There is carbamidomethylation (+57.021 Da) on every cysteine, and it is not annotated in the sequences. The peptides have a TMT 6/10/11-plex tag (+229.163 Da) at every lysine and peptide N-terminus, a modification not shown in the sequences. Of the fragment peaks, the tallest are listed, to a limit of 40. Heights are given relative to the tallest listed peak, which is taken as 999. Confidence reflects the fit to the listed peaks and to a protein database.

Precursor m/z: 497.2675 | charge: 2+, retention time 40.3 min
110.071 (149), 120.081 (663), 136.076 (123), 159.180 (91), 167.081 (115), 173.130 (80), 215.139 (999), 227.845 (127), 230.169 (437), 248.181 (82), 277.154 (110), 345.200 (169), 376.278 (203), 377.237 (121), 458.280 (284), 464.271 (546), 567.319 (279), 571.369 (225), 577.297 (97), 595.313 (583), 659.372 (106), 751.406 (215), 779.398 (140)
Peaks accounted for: y2 +PV at 215.139 | b1 +F at 377.237 | b2 +S at 464.271 | b3 +M at 595.313 | b5 +PS at 779.398 | b3-18 at 577.297 | a3 at 567.319 | a5 at 751.406 | immonium F at 120.081 | cleaved tag at 230.169
First choice: FSMPSPV 0.90
Formula: C43[13C]4H73N8[15N]O12S; Calculated monoisotopic mass: 992.5204 Da; Error: +0.1 ppm; Intensity explained: 69%; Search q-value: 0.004; Order taken from the database: P4-S5, P6-V7

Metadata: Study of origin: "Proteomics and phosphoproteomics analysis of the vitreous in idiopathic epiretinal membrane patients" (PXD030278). The origin of the sample is Homo sapiens. Sample details: material: vitreous humor. The digesting enzyme was trypsin. Measured on Orbitrap Exploris 480 (HCD).